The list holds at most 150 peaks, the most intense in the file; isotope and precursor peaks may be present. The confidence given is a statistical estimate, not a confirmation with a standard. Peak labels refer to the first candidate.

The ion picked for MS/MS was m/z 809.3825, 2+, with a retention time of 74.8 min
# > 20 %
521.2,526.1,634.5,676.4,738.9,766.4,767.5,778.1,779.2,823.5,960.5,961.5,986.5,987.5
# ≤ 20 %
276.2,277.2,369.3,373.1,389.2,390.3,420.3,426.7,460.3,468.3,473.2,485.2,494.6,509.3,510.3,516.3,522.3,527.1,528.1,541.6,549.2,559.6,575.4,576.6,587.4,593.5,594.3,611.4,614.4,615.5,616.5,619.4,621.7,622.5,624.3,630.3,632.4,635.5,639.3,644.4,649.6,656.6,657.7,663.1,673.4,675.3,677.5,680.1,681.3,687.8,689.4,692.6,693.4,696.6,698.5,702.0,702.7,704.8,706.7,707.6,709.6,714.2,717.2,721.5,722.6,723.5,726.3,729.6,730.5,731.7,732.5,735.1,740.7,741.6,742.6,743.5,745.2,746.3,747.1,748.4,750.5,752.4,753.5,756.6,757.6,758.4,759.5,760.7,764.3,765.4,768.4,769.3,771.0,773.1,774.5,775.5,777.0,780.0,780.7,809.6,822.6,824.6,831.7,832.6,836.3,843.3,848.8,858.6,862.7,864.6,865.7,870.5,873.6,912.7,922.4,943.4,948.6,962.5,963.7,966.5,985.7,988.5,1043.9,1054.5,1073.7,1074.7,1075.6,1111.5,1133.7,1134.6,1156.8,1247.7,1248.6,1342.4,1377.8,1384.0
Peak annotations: y2 +TR at 276.2; y3 +I at 389.2; y4 +A at 460.3; y5 +D at 575.4; y6 +T at 676.4; y7 +M(+15.99) at 823.5; y8 +Y at 986.5; y9 +F at 1133.7; y10 +N at 1247.7; b6 at 632.4; b5-NH3 at 468.3; b6-H2O at 614.4; y6+i at 677.5; y7+i at 824.6; y8+i at 987.5; y10+i at 1248.6
Call: AAVENFYM(+15.99)TDAITR, probability 99%
Mods: oxidation on M8; Molecular formula: C70H108N18O24S; Calculated mass: 1616.7505 Da; Share of listed intensity explained: 16%; Order not shown by the fragments: A1-E4, T13-R14

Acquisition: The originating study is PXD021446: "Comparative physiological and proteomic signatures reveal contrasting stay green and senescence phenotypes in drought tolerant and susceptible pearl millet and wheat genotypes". Species in the dataset: Triticum aestivum and [Pennisetum] glaucum subsp. monodii. Sample conditions: extract: total protein, SDS-PAGE pre-fractionated, in-gel tryptic digest. Cleaved with trypsin. Spectra were recorded on LTQ Orbitrap Elite using CID fragmentation. Expect fragment mass errors of up to 0.5 m/z.